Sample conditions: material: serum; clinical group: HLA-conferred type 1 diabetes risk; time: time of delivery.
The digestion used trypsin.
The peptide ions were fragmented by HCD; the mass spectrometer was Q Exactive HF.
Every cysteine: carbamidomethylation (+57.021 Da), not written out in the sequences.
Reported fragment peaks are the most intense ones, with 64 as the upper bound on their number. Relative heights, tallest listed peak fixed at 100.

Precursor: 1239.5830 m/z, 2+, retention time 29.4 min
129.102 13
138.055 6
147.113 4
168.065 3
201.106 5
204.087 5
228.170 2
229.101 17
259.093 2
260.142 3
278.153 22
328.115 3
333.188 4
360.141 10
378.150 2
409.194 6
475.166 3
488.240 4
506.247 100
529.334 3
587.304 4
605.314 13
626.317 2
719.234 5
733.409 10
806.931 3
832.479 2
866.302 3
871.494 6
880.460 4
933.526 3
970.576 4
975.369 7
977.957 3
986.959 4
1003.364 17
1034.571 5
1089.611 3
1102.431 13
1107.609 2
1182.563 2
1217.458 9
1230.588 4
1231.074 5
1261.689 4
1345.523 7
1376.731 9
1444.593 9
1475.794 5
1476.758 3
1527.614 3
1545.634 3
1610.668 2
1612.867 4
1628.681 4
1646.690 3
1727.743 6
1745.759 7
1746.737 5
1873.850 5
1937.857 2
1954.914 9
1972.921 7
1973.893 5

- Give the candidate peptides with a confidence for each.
  DTEEEDFHVDQVTTVKVPMMK (prob. 99%)

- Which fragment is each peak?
  * 129.102 = y1-H2O
* 147.113 = y1
* 201.106 = PM-CO internal
* 228.170 = VK internal
* 229.101 = PM internal
* 259.093 = EE internal
* 260.142 = y2-H2O
* 278.153 = y2
* 328.115 = b3-H2O
* 360.141 = TEE internal
* 409.194 = y3
* 475.166 = b4
* 488.240 = y4-H2O
* 506.247 = y4
* 605.314 = y5
* 719.234 = b6
* 733.409 = y6
* 806.931 = y14++
* 832.479 = y7
* 866.302 = b7
* 880.460 = y15++
* 933.526 = y8
* 975.369 = a8
* 977.957 = b17-H2O++
* 986.959 = b17++
* 1003.364 = b8
* 1034.571 = y9
* 1102.431 = b9
* 1217.458 = b10
* 1230.588 = p-H2O++
* 1231.074 = p-NH3++
* 1261.689 = y11
* 1345.523 = b11
* 1376.731 = y12
* 1444.593 = b12
* 1475.794 = y13
* 1527.614 = b13-H2O
* 1545.634 = b13
* 1612.867 = y14
* 1628.681 = b14-H2O
* 1646.690 = b14
* 1727.743 = b15-H2O
* 1745.759 = b15
* 1873.850 = b16
* 1954.914 = b17-H2O
* 1972.921 = b17

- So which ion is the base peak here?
  The peak at m/z 506.247 is the ion y4, which here means the last 4 residues (PMMK), charge 1+.

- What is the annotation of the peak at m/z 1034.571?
  Assignment for m/z 1034.571: y9, i.e. the last 9 residues (TTVKVPMMK), charge 1+.

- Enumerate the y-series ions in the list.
  y1, y2, y3, y4, y5, y6, y7, y8, y9, y11, y12, y13, y14 and y15.

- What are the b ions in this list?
  b4, b6, b7, b8, b9, b10, b11, b12, b13, b14, b15, b16 and b17.